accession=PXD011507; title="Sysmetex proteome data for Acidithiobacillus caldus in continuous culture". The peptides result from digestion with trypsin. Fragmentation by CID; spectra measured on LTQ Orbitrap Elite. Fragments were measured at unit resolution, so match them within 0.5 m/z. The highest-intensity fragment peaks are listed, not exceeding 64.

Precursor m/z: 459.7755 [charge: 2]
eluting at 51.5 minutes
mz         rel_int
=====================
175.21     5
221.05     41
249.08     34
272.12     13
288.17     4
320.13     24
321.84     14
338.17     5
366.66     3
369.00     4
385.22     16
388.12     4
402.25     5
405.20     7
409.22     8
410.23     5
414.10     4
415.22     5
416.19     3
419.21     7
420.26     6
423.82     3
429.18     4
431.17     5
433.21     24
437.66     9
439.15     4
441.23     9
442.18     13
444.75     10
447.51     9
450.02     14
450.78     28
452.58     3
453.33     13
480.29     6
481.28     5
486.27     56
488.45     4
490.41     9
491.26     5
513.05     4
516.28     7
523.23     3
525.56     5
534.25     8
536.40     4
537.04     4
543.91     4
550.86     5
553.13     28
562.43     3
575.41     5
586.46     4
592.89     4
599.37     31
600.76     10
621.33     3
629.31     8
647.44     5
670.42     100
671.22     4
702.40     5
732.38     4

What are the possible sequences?
#1 TFALTIPR, probability 99%

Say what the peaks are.
y1+ (175.21), a2+ (221.05), b2+ (249.08), y2+ (272.12), b3+ (320.13), y3+ (385.22), a4+ (405.20), y7++ (409.22), b4-H2O+ (415.22), b4+ (433.21), parent-H2O++ (450.78), y4+ (486.27), b5-H2O+ (516.28), b5+ (534.25), y5+ (599.37), b6-H2O+ (629.31), b6+ (647.44), y6+ (670.42), y6+ iso1 (671.22)

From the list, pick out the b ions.
b2, b3, b4, b5 and b6.

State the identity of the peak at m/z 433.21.
The ion b4+ accounts for m/z 433.21: the first 4 residues (TFAL), charge 1+.

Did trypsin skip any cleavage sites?
No.

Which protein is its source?
Phytoene synthase (BAE27_12970, A0A1E7YJW7), residues 23 to 30.